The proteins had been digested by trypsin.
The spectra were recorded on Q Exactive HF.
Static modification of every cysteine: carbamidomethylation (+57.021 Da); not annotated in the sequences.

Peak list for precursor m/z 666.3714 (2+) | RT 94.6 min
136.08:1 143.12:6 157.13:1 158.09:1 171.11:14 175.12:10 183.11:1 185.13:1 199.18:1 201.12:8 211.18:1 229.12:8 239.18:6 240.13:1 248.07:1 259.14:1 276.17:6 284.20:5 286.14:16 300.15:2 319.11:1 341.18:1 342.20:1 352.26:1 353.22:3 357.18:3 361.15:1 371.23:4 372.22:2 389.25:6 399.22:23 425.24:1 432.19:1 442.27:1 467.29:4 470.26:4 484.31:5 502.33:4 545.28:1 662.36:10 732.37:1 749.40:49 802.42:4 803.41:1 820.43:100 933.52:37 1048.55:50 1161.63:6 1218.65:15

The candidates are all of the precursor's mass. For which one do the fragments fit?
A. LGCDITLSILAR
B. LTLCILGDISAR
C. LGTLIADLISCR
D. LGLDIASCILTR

Chosen: D (LGLDIASCILTR). How many b and y ions match? 4 for A, 2 for B, 4 for C and 14 for D.

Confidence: very strong, 99%
Fragment matches: y1 at 175.12, y2 at 276.17, y3 at 389.25, y4 at 502.33, y5 at 662.36, y6 at 749.40, y7 at 820.43, y8 at 933.52, y9 at 1048.55, y10 at 1161.63, y11 at 1218.65, b2 at 171.11, b3 at 284.20, b4 at 399.22, y1-NH3 at 158.09, y2-NH3 at 259.14, y3-NH3 at 372.22, y6-NH3 at 732.37, y7-H2O at 802.42, y7-NH3 at 803.41, a2 at 143.12, a4 at 371.23, int IA-CO at 157.13, int IA at 185.13, int LD-CO at 201.12, int LD at 229.12, int SC at 248.07, int GLD at 286.14, int DIA at 300.15, int ASC at 319.11, int LDI at 342.20, int SCI at 361.15, int IASC at 432.19